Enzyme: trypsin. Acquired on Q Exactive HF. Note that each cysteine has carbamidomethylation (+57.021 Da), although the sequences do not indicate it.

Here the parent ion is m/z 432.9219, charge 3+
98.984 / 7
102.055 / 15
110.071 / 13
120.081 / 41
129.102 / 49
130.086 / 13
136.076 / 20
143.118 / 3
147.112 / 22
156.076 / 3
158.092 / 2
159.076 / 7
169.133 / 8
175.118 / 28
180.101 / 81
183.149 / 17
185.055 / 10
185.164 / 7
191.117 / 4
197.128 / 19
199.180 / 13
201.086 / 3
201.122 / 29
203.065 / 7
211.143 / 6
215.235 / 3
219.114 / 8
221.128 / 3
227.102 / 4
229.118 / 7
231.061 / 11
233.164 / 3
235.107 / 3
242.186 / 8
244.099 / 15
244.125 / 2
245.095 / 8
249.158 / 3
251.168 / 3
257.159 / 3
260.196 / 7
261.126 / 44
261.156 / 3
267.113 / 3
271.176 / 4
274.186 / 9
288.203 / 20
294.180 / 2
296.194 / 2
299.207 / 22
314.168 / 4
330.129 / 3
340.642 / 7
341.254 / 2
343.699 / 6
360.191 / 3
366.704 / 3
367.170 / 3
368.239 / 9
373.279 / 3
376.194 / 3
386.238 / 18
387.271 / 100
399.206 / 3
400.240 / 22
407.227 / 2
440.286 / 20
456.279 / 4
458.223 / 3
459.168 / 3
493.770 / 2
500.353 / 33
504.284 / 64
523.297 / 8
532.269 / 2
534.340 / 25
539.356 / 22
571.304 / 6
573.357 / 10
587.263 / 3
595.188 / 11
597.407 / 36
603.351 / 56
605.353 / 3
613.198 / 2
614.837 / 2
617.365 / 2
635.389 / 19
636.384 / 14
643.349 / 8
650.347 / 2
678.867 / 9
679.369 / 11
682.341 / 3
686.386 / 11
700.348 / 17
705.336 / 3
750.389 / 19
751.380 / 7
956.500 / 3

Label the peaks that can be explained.
y1 +R	175.118
y2 +I	288.203
y3 +V	387.271
y4 +I	500.353
y5 +P	597.407
y5 2+	299.207
y8 +DDE	956.500
b2 +IK	242.186
b3 +V	341.254
b4 +D	456.279
b5 +D	571.304
b6 +E	700.348
b7 2+ +P	399.206
y1-NH3	158.092
y2-NH3	271.176
b6-H2O	682.341
int. VDD	330.129
int. KVDD	458.223
int. VDDE	459.168
imm. E	102.055

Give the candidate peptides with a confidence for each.
- IKVDDEPIVIR (confidence 0.99)
Another precursor seems to contribute: LM[+15.9949]VPM[+15.9949]LK/2 at m/z 432.24, with y1 147.112, y2 260.196, b2 261.126, b3 360.191, y4 504.284, y5 603.351, y6 750.389